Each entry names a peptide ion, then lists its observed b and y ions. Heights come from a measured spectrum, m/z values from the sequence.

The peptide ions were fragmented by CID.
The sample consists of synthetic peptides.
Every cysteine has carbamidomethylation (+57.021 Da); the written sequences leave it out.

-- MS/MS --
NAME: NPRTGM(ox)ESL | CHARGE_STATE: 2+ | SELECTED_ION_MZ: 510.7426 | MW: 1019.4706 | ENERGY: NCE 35
mz;Intensity;annotation
212.103;13;b2
219.134;108;y2
235.130;4;b4²⁺
263.640;2;b5²⁺
337.158;36;b6²⁺
348.177;32;y3
368.204;164;b3
401.679;131;b7²⁺
405.195;33;y7²⁺
445.195;1000;b8²⁺
453.721;225;y8²⁺
469.252;88;b4
495.212;28;y4
526.273;40;b5
552.233;25;y5
653.281;149;y6
673.309;128;b6
802.351;190;b7
809.382;47;y7
889.383;97;b8
906.435;10;y8

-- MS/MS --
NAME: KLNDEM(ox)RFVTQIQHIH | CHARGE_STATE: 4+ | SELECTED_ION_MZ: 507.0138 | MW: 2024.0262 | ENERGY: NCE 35
mz;Intensity;annotation
156.077;94;y1
203.614;26;y3²⁺
236.132;4;b4²⁺
242.186;33;b2
259.145;86;y6³⁺
267.643;22;y4²⁺
269.161;92;y2
292.828;3;y7³⁺
301.817;5;b7³⁺
324.185;92;y5²⁺
356.229;11;b3
374.171;34;b6²⁺
383.862;13;b9³⁺
388.214;33;y6²⁺
406.220;323;y3
417.545;56;b10³⁺
426.907;21;y10³⁺
438.738;69;y7²⁺
452.221;36;b7²⁺
471.256;222;b4
475.919;7;y11³⁺
488.272;63;y8²⁺
497.926;146;b12³⁺
525.755;57;b8²⁺
534.278;300;y4
540.612;3;b13³⁺
557.275;16;y13³⁺
561.806;64;y9²⁺
575.290;283;b9²⁺
586.298;157;b14³⁺
595.290;333;y14³⁺
600.299;112;b5
625.814;245;b10²⁺
647.362;267;y5
689.843;1000;b11²⁺
713.375;20;y11²⁺
746.385;206;b12²⁺
747.334;52;b6
775.421;40;y6
777.896;42;y12²⁺
810.414;85;b13²⁺
835.409;65;y13²⁺
876.469;47;y7
878.944;29;b14²⁺
892.431;33;y14²⁺
903.435;3;b7
1050.504;1;b8
1122.605;7;y9
1149.572;4;b9
1250.620;3;b10

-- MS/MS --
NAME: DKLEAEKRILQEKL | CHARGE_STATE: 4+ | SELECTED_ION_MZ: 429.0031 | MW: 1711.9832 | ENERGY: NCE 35
mz;Intensity;annotation
130.602;9;y2²⁺
132.102;25;y1
179.110;1;b3²⁺
195.123;5;y3²⁺
243.632;33;b4²⁺
244.129;36;b2
259.153;4;y4²⁺
260.197;22;y2
272.148;3;b7³⁺
279.150;3;b5²⁺
300.527;4;y7³⁺
315.695;15;y5²⁺
324.182;5;b8³⁺
343.226;64;y8³⁺
343.671;64;b6²⁺
357.213;25;b3
361.877;3;b9³⁺
372.237;35;y6²⁺
386.240;16;y9³⁺
389.239;32;y3
399.571;15;b10³⁺
442.258;19;b11³⁺
450.287;43;y7²⁺
452.933;29;y11³⁺
485.272;66;b12³⁺
485.769;66;b8²⁺
486.256;85;b4
490.628;1000;y12³⁺
514.335;173;y8²⁺
517.298;38;y4
542.311;11;b9²⁺
557.293;22;b5
578.856;43;y9²⁺
598.854;21;b10²⁺
614.375;107;y10²⁺
630.382;14;y5
662.883;43;b11²⁺
678.896;250;y11²⁺
686.336;27;b6
727.404;141;b12²⁺
735.438;11;y12²⁺
743.466;7;y6
791.452;1;b13²⁺
799.485;1;y13²⁺
814.430;1;b7
899.567;1;y7
970.532;1;b8
1027.662;1;y8
1083.616;1;b9
1196.700;1;b10
1227.742;1;y10

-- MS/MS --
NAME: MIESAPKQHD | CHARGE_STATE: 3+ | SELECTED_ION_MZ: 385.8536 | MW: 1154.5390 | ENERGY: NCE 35
mz;Intensity;annotation
134.045;4;y1
136.055;1;y2²⁺
200.085;2;y3²⁺
245.132;86;b2
264.132;1;y4²⁺
271.104;4;y2
312.659;24;y5²⁺
348.177;15;y6²⁺
374.174;14;b3
379.199;6;b7²⁺
391.693;26;y7²⁺
399.162;7;y3
443.229;1;b8²⁺
456.215;626;y8²⁺
461.206;3;b4
511.758;15;b9²⁺
512.757;1000;y9²⁺
527.257;3;y4
532.244;1;b5
624.310;18;y5
695.347;2;y6
757.391;1;b7
782.379;6;y7
885.450;1;b8
911.422;1;y8

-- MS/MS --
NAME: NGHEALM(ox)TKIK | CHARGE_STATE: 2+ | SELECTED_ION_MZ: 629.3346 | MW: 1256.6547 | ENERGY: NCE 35
mz;Intensity;annotation
255.109;13;b5²⁺
260.197;83;y2
309.131;79;b3
375.233;39;y6²⁺
385.169;45;b7²⁺
388.292;43;y3
435.692;16;b8²⁺
438.173;126;b4
475.273;36;y8²⁺
489.340;93;y4
499.740;69;b9²⁺
509.210;114;b5
543.802;1000;y9²⁺
556.282;316;b10²⁺
572.313;252;y10²⁺
622.294;139;b6
636.375;205;y5
749.459;149;y6
769.330;92;b7
820.496;286;y7
870.377;80;b8
949.539;279;y8
998.472;127;b9
1086.598;32;y9
1111.556;148;b10
1143.619;10;y10

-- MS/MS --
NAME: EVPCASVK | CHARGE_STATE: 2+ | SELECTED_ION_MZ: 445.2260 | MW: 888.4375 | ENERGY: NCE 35
mz;Intensity;annotation
147.113;5;y1
229.118;79;b2
246.181;3;y2
282.644;1;y5²⁺
326.171;1;b3
331.171;1000;y6²⁺
333.213;37;y3
380.705;1;y7²⁺
404.250;19;y4
557.239;1;b5
564.281;11;y5
644.271;1;b6
661.334;282;y6
743.339;1;b7
760.402;1;y7

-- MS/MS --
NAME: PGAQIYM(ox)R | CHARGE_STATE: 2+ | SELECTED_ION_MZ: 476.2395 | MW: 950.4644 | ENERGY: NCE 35
mz;Intensity;annotation
155.081;201;b2
175.119;112;y1
226.119;280;b3
322.154;123;y2
354.177;483;b4
363.684;30;y5²⁺
399.202;38;y6²⁺
427.713;37;y7²⁺
467.261;1000;b5
485.218;742;y3
598.302;775;y4
630.325;96;b6
726.360;461;y5
777.360;78;b7
797.397;438;y6
854.419;568;y7

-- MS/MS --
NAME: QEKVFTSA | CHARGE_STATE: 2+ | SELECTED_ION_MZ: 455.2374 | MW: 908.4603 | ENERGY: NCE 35
mz;Intensity;annotation
177.087;664;y2
243.140;59;b4²⁺
258.108;259;b2
278.135;281;y3
316.674;40;b5²⁺
367.198;73;b6²⁺
391.208;25;y7²⁺
410.714;1000;b7²⁺
425.203;619;y4
485.272;132;b4
524.271;71;y5
632.340;46;b5
652.366;303;y6
733.388;276;b6
781.409;26;y7
820.420;41;b7

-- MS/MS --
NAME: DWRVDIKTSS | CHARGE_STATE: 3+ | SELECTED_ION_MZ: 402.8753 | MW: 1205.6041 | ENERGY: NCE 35
mz;Intensity;annotation
193.082;6;y2
229.611;53;b3²⁺
268.158;45;y5²⁺
279.145;48;b4²⁺
294.130;12;y3
302.114;151;b2
325.671;28;y6²⁺
336.659;178;b5²⁺
375.206;73;y7²⁺
393.201;76;b6²⁺
422.225;213;y4
453.256;1000;y8²⁺
457.248;8;b7²⁺
458.215;104;b3
507.772;22;b8²⁺
535.309;199;y5
546.296;121;y9²⁺
551.288;154;b9²⁺
557.283;56;b4
650.336;119;y6
672.310;84;b5
749.404;22;y7
785.394;40;b6
905.505;1;y8
913.489;3;b7
1014.537;1;b8

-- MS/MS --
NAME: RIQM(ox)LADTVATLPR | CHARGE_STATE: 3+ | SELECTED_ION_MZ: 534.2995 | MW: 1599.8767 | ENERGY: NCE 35
mz;Intensity;annotation
175.119;7;y1
270.192;15;b2
272.172;138;y2
273.147;28;b4²⁺
279.174;5;y5²⁺
328.708;16;y6²⁺
329.689;33;b5²⁺
365.207;55;b6²⁺
379.232;13;y7²⁺
385.256;156;y3
398.251;13;b3
422.721;160;b7²⁺
436.745;21;y8²⁺
472.264;12;y9²⁺
473.245;258;b8²⁺
486.303;334;y4
522.779;1000;b9²⁺
545.286;28;b4
557.341;994;y5
558.298;685;b10²⁺
602.324;5;y11²⁺
608.821;150;b11²⁺
656.409;303;y6
658.370;39;b5
665.363;81;b12²⁺
666.353;22;y12²⁺
713.890;11;b13²⁺
729.408;43;b6
757.457;21;y7
844.435;84;b7
872.484;37;y8
943.521;1;y9
945.482;50;b8
1044.551;8;b9
1115.588;1;b10

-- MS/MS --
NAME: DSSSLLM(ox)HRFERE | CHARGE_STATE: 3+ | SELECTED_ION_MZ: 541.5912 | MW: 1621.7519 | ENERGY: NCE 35
mz;Intensity;annotation
203.066;61;b2
217.106;4;y3²⁺
290.098;6;b3
304.162;13;y2
368.690;40;y5²⁺
377.130;11;b4
433.204;4;y3
437.220;113;y6²⁺
444.200;21;b8²⁺
490.214;25;b5
510.738;194;y7²⁺
522.251;83;b9²⁺
567.280;367;y8²⁺
580.273;18;y4
603.298;14;b6
623.822;409;y9²⁺
660.306;17;b11²⁺
667.338;394;y10²⁺
710.854;1000;y11²⁺
736.374;8;y5
738.357;26;b12²⁺
750.334;10;b7
754.370;26;y12²⁺
887.393;4;b8

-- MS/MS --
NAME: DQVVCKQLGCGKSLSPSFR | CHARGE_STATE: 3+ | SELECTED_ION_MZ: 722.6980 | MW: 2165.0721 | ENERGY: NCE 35
mz;Intensity;annotation
205.113;1;y3²⁺
244.093;172;b2
253.640;4;y4²⁺
297.156;9;y5²⁺
322.187;9;y2
343.161;136;b3
397.214;7;y7²⁺
409.219;8;y3
442.230;39;b4
461.261;24;y8²⁺
486.253;7;b8²⁺
489.772;37;y9²⁺
506.272;148;y4
569.787;48;y10²⁺
593.304;214;y5
598.298;148;y11²⁺
602.260;30;b5
623.289;10;b11²⁺
654.840;103;y12²⁺
687.337;54;b12²⁺
706.388;172;y6
730.355;29;b6
730.853;29;b13²⁺
782.917;188;y14²⁺
787.395;35;b14²⁺
793.420;490;y7
830.911;26;b15²⁺
858.414;55;b7
862.932;752;y15²⁺
879.437;9;b16²⁺
912.466;1000;y16²⁺
921.515;31;y8
962.001;488;y17²⁺
971.498;52;b8
978.537;68;y9
996.487;23;b18²⁺
1026.030;7;y18²⁺
1028.519;28;b9
1138.567;21;y10
1188.550;20;b10
1195.589;50;y11
1245.571;14;b11
1308.673;23;y12
1373.666;4;b12
1436.731;12;y13
1460.698;1;b13
1564.826;2;y14
1724.857;1;y15